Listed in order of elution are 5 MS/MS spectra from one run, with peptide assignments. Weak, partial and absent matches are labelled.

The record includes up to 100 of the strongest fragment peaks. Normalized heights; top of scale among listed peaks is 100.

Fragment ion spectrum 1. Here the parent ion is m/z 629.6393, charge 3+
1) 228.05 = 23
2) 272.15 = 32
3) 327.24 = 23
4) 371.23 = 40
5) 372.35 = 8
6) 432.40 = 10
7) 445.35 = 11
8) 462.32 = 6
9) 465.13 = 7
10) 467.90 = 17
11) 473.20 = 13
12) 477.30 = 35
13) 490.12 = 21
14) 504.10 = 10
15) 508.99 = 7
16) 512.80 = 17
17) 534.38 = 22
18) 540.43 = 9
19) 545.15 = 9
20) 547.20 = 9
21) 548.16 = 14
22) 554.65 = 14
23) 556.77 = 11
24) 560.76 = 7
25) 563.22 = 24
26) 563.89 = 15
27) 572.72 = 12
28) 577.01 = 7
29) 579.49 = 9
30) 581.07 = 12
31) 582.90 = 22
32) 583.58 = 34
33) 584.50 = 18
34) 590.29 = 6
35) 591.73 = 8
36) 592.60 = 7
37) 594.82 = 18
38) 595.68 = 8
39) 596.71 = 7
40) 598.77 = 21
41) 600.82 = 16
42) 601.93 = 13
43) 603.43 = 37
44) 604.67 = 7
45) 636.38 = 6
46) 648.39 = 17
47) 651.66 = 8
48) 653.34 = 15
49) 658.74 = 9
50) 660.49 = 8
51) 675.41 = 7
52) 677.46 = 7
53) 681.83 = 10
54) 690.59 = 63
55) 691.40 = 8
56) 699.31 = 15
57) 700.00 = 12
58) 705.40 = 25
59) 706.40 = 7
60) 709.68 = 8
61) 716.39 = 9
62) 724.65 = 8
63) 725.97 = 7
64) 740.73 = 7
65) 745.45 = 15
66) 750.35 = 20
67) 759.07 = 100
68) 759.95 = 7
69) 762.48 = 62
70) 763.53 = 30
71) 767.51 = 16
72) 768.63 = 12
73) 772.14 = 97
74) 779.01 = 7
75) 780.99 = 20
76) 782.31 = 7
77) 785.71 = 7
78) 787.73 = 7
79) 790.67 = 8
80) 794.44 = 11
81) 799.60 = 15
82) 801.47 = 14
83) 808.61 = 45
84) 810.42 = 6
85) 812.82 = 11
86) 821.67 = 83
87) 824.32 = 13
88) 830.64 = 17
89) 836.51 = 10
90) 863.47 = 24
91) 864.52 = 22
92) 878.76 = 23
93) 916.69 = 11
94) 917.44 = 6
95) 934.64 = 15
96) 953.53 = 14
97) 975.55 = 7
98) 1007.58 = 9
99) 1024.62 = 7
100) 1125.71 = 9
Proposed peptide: INVYYNE[+57.0215]ATGGNYVPR
Estimated confidence: strong
Labelled peaks:
| m/z | ion |
|---|---|
| 759.07 | b13++ |
| 762.48 | y7 |
| 808.61 | b14++ |
| 371.23 | y3 |
| 477.30 | b7++ |
| 272.15 | y2 |
| 763.53 | y7 13C |
| 705.40 | y6 |
| 563.22 | b9++ |
| 863.47 | y8 |
| 327.24 | b3 |
| 582.90 | b10-H2O++ |
| 534.38 | y4 |
| 780.99 | y13++ |
| 648.39 | y5 |
| 512.80 | b8++ |
| 467.90 | y9++ |
| 830.64 | y14++ |
| 699.31 | y12++ |
| 653.34 | b5 |
| 934.64 | y9 |
| 953.53 | b7 |
| 432.40 | y8++ |
| 591.73 | b10++ |
| 372.35 | y3 13C |
| 1024.62 | b8 |
| 560.76 | y10++ |
| 677.46 | b12++ |
| 706.40 | y6 13C |
| 462.32 | a4 |
| 917.44 | y9-NH3 |
| 636.38 | b5-NH3 |

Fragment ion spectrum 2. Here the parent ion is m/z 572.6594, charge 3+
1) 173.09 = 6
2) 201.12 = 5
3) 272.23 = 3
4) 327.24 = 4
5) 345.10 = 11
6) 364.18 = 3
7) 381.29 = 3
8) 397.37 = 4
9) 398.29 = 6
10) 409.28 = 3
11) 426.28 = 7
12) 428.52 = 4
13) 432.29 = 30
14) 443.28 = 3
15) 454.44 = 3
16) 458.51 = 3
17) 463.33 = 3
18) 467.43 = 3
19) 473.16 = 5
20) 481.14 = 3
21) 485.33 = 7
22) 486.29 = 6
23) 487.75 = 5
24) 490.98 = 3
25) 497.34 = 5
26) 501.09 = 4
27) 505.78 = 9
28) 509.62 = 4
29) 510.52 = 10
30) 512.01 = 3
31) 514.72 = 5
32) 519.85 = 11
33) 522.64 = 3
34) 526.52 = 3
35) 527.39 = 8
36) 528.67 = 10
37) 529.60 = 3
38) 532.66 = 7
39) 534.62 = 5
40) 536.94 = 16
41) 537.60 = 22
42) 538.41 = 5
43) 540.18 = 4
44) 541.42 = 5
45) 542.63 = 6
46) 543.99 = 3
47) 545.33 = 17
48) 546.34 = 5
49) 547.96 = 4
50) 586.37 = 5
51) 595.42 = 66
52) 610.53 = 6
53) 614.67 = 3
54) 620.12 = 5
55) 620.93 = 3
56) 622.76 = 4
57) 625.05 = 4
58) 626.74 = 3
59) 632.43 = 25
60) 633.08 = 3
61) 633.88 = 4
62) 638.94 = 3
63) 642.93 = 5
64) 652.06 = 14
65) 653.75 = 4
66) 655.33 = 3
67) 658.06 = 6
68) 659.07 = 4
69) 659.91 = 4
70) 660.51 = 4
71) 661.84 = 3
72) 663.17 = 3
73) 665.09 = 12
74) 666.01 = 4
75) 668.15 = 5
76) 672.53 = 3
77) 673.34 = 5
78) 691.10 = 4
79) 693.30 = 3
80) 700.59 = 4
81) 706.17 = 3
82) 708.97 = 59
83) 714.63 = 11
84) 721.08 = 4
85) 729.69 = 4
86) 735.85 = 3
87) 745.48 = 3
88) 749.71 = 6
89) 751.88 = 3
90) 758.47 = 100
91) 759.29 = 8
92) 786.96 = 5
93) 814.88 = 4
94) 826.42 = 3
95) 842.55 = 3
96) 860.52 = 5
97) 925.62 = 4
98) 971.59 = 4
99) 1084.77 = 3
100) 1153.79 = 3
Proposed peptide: SLVNLGGSKS[+27.9949]ISISVAR
Estimated confidence: moderate
Also possible: SLVNLGGS[+27.9949]KSISISVAR [very weak]
Positional isomers that this scan does not fully resolve.
Labelled peaks for the leading candidate:
| m/z | ion |
|---|---|
| 758.47 | y15++ |
| 595.42 | y12++ |
| 708.97 | y14++ |
| 432.29 | y4 |
| 632.43 | y6 |
| 545.33 | y5 |
| 652.06 | y13++ |
| 345.10 | y3 |
| 527.39 | b5 |
| 546.34 | y5 13C |
| 860.52 | y8 |
| 201.12 | b2 |
| 971.59 | b10 |
| 272.23 | a3 |
| 745.48 | y7 |

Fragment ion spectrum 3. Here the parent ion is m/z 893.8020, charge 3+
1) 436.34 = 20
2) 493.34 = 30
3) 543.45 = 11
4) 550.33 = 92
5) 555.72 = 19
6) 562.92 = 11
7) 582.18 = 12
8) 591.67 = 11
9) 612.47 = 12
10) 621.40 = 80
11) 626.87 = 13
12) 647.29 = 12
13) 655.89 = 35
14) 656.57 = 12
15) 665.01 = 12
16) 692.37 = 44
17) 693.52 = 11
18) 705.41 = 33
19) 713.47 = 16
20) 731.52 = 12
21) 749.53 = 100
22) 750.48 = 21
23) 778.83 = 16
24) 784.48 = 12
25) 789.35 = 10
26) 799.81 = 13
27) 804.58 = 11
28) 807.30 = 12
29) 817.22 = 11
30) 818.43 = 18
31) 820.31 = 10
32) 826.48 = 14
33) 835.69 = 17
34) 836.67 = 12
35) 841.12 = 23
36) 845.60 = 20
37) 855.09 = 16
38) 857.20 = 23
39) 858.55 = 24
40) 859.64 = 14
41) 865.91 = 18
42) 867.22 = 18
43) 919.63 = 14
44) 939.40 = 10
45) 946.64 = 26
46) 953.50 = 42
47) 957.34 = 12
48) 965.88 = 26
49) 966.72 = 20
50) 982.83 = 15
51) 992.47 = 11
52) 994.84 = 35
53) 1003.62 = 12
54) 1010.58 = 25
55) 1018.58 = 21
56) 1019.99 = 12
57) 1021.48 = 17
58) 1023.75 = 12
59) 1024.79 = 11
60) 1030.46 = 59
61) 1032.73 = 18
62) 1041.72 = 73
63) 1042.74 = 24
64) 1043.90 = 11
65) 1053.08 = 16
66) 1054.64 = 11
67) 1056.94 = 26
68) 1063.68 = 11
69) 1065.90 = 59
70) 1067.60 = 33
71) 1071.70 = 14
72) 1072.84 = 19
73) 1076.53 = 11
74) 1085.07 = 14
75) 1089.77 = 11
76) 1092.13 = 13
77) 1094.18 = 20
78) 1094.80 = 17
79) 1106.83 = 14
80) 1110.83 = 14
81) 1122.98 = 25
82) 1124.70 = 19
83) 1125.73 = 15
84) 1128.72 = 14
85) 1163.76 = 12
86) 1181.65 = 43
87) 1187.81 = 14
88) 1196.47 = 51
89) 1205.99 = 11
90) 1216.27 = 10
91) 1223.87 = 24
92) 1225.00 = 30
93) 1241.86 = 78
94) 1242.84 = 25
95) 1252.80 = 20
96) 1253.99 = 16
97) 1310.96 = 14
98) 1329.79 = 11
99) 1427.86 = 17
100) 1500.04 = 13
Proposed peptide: SLVGLGGTK[+27.9949]SISISVAGGGGGFGAAGGFGGR
Estimated confidence: weak
Also possible: [+27.9949]-SLVGLGGTKSISISVAGGGGGFGAAGGFGGR [very weak]; S[+27.9949]LVGLGGTKSISISVAGGGGGFGAAGGFGGR [very weak]
Positional isomers that this scan does not fully resolve.
Labelled peaks for the leading candidate:
| m/z | ion |
|---|---|
| 749.53 | y9 |
| 550.33 | y6 |
| 621.40 | y7 |
| 1241.86 | b13 |
| 1041.72 | b11 |
| 1065.90 | b25++ |
| 1030.46 | b24++ |
| 1196.47 | b28++ |
| 692.37 | y8 |
| 1181.65 | y15 |
| 953.50 | y11 |
| 994.84 | b23++ |
| 1067.60 | y13 |
| 493.34 | y5 |
| 1225.00 | b29++ |
| 1242.84 | b13 13C |
| 1010.58 | y12 |
| 1042.74 | b11 13C |
| 750.48 | y9 13C |
| 436.34 | y4 |
| 1094.18 | b26++ |
| 1124.70 | y14 |
| 835.69 | b19++ |
| 1427.86 | b15 |
| 1125.73 | y14 13C |
| 1128.72 | b12 |
| 626.87 | y16++ |
| 665.01 | b14++ |
| 807.30 | b18++ |
| 693.52 | y8 13C |

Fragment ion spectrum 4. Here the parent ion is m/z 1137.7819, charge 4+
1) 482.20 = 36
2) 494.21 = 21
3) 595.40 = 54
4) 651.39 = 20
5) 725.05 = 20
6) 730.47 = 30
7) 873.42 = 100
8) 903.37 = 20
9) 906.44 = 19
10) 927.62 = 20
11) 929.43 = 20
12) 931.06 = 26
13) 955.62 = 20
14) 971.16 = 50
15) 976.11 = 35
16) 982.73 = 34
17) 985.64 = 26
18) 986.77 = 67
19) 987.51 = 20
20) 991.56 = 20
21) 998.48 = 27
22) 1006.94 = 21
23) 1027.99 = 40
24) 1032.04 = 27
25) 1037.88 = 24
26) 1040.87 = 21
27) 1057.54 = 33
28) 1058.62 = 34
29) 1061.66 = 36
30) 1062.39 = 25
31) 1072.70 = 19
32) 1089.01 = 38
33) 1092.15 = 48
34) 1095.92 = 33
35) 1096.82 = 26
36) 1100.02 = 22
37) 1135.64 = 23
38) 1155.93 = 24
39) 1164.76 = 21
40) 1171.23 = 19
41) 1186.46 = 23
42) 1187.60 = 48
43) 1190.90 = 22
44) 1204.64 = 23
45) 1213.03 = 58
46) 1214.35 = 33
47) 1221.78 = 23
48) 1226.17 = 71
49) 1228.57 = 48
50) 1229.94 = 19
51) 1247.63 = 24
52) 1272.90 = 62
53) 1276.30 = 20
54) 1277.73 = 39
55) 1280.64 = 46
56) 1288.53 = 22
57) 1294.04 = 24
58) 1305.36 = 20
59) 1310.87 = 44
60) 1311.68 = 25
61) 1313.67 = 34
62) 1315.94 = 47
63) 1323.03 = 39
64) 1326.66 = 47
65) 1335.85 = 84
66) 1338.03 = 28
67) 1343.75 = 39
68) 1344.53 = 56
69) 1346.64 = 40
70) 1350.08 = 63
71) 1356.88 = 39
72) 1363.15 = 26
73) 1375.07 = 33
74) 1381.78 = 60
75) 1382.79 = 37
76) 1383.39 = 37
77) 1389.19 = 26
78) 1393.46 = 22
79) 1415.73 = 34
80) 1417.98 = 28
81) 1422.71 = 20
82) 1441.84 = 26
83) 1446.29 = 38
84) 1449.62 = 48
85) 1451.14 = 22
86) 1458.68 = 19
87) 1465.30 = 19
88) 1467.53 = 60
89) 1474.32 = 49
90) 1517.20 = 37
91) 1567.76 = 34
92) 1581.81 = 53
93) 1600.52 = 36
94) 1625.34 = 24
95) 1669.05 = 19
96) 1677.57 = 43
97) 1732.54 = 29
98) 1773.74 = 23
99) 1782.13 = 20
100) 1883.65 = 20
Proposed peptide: not identified

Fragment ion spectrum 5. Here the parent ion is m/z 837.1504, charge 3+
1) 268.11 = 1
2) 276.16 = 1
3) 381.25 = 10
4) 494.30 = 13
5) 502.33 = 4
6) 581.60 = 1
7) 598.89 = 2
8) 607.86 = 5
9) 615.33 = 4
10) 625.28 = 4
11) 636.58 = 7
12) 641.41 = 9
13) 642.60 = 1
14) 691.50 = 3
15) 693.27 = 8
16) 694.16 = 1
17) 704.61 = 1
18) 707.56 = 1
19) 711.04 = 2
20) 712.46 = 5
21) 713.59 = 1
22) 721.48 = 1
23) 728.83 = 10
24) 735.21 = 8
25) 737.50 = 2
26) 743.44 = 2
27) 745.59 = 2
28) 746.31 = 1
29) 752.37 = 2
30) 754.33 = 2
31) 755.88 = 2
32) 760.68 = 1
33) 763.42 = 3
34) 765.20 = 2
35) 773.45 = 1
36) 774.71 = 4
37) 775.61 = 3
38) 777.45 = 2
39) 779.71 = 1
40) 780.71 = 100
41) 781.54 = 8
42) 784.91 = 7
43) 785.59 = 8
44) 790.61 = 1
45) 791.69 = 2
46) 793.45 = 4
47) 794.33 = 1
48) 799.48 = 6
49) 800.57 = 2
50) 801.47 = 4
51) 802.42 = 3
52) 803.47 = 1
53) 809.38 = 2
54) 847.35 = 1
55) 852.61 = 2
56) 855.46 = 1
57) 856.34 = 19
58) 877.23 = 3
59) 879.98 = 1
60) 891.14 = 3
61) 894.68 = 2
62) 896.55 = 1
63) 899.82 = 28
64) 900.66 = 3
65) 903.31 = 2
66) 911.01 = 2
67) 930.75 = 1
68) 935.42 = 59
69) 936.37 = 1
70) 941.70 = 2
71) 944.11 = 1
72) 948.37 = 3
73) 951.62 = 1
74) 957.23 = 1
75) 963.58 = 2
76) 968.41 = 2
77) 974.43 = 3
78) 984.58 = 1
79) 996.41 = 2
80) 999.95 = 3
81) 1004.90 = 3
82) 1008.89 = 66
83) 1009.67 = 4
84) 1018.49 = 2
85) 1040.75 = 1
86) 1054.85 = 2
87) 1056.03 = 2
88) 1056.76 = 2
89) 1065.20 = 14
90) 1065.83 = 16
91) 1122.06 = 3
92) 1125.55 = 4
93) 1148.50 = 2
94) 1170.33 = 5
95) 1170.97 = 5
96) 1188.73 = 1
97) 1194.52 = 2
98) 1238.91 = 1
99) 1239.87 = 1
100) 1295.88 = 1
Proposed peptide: [+27.9949]-AAPILFASAALALGSSLALKLPETR
Estimated confidence: strong
Labelled peaks:
| m/z | ion |
|---|---|
| 780.71 | y23+++ |
| 1008.89 | y20++ |
| 935.42 | y19++ |
| 899.82 | y18++ |
| 856.34 | y17++ |
| 1065.20 | y21++ |
| 494.30 | b5 |
| 381.25 | b4 |
| 728.83 | y14++ |
| 641.41 | b6 |
| 784.91 | y15++ |
| 636.58 | y12++ |
| 799.48 | b8 |
| 712.46 | b7 |
| 1170.33 | y23++ |
| 607.86 | y11++ |
| 615.33 | y5 |
| 1125.55 | b12 |
| 502.33 | y4 |
| 743.44 | y6 |
| 800.57 | b8 13C |
| 642.60 | b6 13C |
| 713.59 | b7 13C |

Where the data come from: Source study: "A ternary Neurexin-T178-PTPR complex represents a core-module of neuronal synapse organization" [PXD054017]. Organisms in this study: Mus musculus and Rattus norvegicus. Conditions of this sample: material: brain membrane fraction; treatment: affinity purification with anti-RTN4R; method: Orbitrap Elite, CID top10. Protease: trypsin. Fragment tolerance: 0.5 m/z.